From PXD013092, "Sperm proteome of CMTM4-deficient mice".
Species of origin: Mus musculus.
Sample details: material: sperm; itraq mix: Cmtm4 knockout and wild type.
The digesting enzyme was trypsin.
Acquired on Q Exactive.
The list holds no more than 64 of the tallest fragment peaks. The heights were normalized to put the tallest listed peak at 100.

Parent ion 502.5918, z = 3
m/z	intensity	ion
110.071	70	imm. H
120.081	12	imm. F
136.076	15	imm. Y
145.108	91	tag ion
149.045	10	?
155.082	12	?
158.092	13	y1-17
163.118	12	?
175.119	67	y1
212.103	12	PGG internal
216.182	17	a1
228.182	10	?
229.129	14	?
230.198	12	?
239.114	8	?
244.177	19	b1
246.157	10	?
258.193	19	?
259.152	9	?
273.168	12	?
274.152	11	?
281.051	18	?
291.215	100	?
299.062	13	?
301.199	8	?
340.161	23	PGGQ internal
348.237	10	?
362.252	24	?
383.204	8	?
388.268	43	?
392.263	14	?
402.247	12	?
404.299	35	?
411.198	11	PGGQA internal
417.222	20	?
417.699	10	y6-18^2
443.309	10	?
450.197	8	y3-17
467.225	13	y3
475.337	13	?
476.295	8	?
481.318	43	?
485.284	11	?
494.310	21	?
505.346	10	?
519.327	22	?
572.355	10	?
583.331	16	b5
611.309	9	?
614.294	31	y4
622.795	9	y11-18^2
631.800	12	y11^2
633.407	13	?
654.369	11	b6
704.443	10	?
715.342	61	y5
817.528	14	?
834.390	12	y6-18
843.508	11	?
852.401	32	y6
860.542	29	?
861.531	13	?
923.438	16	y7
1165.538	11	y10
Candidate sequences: {"[iTRAQ4plex]-VPGGQAHTFYER": "99%"}
PTMs: an iTRAQ 4-plex tag on the N-terminus; Formula: C65[13C]3H100N19[15N]O19; Calculated mass: 1504.7545 Da; Intensity explained: 46%; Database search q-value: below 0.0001; From protein: Adam6 protein (Adam6a, Q32NZ3); Residues: 281-292; Protein's organism: Mus musculus